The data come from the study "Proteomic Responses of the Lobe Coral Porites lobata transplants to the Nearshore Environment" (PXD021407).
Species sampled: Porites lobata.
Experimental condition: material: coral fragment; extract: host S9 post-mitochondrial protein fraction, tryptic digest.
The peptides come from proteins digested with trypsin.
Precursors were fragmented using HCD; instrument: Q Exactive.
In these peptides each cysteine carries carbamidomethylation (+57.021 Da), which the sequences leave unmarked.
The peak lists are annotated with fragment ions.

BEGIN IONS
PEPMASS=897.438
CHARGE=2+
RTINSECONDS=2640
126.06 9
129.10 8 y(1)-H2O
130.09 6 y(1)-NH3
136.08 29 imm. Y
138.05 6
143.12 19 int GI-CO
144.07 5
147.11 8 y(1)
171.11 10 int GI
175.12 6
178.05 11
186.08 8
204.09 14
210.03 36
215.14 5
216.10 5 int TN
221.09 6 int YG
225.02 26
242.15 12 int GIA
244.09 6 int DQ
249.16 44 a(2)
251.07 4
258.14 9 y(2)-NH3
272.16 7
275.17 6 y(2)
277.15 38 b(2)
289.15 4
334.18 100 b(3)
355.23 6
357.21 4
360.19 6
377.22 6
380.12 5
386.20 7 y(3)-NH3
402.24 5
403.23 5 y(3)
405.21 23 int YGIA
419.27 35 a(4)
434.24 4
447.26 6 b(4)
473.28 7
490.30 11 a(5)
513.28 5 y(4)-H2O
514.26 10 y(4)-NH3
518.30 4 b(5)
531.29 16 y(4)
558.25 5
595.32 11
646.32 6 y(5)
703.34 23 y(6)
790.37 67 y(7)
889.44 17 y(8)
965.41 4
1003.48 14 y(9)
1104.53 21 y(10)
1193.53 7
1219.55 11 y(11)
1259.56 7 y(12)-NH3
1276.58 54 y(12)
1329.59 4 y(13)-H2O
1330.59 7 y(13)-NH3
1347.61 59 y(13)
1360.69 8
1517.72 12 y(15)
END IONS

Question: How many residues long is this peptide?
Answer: Its length is 17 residues.

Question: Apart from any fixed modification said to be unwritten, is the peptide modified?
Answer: No, none.

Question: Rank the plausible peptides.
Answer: LYGIAGDTNVSGDQQQK - 0.99

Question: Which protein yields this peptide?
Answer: fructose-bisphosphatase (PLOB_00000866, A0ABN8N9A2), residues 56 to 72.

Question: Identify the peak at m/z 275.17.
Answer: m/z 275.17 is identified as y(2), representing the last 2 residues (QK), charge 1+.

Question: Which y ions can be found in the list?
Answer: y1, y2, y3, y4, y5, y6, y7, y8, y9, y10, y11, y12, y13 and y15.